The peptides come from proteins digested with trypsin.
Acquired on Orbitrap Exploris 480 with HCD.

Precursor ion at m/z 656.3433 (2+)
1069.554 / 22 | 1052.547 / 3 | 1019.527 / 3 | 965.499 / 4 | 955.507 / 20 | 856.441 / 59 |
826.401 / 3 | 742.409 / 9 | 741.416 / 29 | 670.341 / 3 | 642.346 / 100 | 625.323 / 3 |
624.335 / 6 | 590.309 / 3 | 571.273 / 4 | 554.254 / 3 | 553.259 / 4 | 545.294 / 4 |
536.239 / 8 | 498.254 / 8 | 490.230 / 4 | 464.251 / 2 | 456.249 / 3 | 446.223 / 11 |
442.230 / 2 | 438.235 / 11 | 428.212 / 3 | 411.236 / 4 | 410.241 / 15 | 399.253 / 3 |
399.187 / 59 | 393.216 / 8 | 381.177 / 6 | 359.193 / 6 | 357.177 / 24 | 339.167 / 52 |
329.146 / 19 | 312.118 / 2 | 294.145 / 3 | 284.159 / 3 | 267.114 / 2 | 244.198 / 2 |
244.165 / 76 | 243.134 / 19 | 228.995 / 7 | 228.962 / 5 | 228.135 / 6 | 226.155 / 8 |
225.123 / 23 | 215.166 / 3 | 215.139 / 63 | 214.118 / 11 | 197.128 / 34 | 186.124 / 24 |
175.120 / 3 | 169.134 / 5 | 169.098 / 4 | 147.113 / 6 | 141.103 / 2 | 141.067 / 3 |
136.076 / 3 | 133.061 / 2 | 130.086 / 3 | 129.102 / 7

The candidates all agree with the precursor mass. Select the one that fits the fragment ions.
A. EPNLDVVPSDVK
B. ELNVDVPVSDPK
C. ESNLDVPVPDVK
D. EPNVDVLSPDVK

B

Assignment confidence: 99%
What each peak is: y1+ +K = 147.113; y2+ +P = 244.165; y3+ +D = 359.193; y4+ +S = 446.223; y5+ +V = 545.294; y6+ +P = 642.346; y7+ +V = 741.416; y8+ +D = 856.441; y9+ +V = 955.507; y10+ +N = 1069.554; b2+ +EL = 243.134; b3+ +N = 357.177; b4+ +V = 456.249; b5+ +D = 571.273; b6+ +V = 670.341; y1-H2O+ = 129.102; y1-NH3+ = 130.086; y2-H2O+ = 226.155; y4-H2O+ = 428.212; y6-H2O+ = 624.335; y6-NH3+ = 625.323; b2-H2O+ = 225.123; b3-H2O+ = 339.167; b4-H2O+ = 438.235; b5-H2O+ = 553.259; a2+ = 215.139; int VP-CO = 169.134; int NV-CO = 186.124; int VP = 197.128; int NV = 214.118; int LN = 228.135; int PVS = 284.159; int NVD = 329.146; int PVSD = 399.187; int LNVD = 442.230